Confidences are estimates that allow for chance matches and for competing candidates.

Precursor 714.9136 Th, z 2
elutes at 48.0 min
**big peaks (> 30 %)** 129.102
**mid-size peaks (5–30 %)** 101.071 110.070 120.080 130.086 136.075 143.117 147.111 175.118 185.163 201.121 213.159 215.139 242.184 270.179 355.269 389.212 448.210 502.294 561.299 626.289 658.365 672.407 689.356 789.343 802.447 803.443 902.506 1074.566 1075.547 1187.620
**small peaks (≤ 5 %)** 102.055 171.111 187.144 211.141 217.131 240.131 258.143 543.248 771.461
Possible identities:
1. IKLGDVMGILNQK [0.99]
Modifications: none; Molecular formula: C63H113N17O18S; Share of listed intensity explained: 51%; Bond coverage: 9 of 12; Observed mass: 1427.813 Da; Stretches of unproven order: G4-D5, G8-I9, N11-Q12
Annotation: 101.071 = Q immonium | 129.102 = y1-H2O+ | 130.086 = y1-NH3+ | 147.111 = y1+ | 242.184 = b2+ | 258.143 = y2-NH3+ | 355.269 = b3+ | 389.212 = y3+ | 502.294 = y4+ | 658.365 = y12++ | 672.407 = y6+ | 803.443 = y7+ | 902.506 = y8+ | 1074.566 = y10+ | 1187.620 = y11+

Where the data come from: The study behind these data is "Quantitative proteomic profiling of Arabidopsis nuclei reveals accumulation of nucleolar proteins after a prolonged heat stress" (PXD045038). The specimen is from Arabidopsis thaliana. The proteins were cleaved with trypsin. Acquisition instrument: Q Exactive Plus.